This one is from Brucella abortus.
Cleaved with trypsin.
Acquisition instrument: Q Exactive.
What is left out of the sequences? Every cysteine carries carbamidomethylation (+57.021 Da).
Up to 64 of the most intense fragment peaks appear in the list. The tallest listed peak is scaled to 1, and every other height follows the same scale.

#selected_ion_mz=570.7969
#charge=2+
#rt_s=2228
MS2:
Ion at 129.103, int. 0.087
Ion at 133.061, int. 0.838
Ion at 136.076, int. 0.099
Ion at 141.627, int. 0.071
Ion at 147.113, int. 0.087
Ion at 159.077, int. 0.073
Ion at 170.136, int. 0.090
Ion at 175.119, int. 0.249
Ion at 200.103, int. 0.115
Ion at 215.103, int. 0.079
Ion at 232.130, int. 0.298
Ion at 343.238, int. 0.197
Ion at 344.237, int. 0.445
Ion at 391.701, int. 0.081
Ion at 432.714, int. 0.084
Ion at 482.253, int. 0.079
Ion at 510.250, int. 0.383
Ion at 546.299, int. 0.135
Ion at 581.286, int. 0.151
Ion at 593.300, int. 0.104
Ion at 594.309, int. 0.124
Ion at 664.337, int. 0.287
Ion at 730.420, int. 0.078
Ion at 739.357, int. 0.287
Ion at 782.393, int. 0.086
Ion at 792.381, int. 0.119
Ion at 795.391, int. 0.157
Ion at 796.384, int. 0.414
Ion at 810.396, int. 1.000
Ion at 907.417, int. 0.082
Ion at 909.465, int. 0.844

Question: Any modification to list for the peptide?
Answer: None to report.

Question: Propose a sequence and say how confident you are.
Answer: GAMHLATGAVVN (secure, 99%)

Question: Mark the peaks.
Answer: 133.061 is y(1), 232.130 is y(2), 510.250 is b(5), 581.286 is b(6), 739.357 is b(8), 810.396 is b(9), 909.465 is b(10), 215.103 is y(2)-NH3, 792.381 is b(9)-H2O, 482.253 is a(5), 159.077 is int(TG)